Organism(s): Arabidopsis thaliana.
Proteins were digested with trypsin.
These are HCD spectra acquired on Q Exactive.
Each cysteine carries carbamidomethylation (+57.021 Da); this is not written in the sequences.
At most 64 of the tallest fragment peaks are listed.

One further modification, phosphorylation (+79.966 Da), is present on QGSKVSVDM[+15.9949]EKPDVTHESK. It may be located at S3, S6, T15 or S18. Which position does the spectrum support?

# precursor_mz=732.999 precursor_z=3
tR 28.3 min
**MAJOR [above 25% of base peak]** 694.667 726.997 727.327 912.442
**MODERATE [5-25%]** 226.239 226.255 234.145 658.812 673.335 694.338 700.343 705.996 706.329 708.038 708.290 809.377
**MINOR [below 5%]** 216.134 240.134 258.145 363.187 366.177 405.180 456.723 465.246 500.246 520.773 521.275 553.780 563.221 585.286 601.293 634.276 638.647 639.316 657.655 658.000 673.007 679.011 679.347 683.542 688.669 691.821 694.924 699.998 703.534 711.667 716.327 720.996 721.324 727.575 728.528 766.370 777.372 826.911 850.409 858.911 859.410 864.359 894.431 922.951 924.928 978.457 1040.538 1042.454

S3 carries the modification: QGS[+79.9663]KVSVDM[+15.9949]EKPDVTHESK. The evidence from y14^2+ at 809.377, y15^2+ at 858.911 and y16^2+ at 922.951 fits S3 and not S6. What is seen for y11^2+ at 658.812, y14^2+ at 809.377 and y8 at 912.442 fits S3 and does not fit T15. The observation of y2 at 234.145, y11^2+ at 658.812 and y8 at 912.442 is consistent with S3 and inconsistent with S18.

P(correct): 0.99
Interpreted peaks:
  216.134 y2-18
  234.145 y2
  240.134 int. EK-18
  258.145 int. EK
  363.187 y3
  405.180 int. M[+15.9949]EK
  456.723 y8^2+
  500.246 y4
  520.773 y9^2+
  521.275 y9^2+ iso1
  563.221 b5-17
  585.286 y10^2+
  601.293 y5
  634.276 b11-18^2+
  658.812 y11^2+
  700.343 precursor-98^3+
  711.667 precursor-64^3+
  716.327 y12^2+
  726.997 precursor-18^3+
  727.327 precursor-17^3+
  777.372 y14-64^2+
  809.377 y14^2+
  826.911 y15-64^2+
  858.911 y15^2+
  859.410 y15^2+ iso1
  864.359 b8-17
  894.431 y8-18
  912.442 y8
  922.951 y16^2+
  1040.538 y9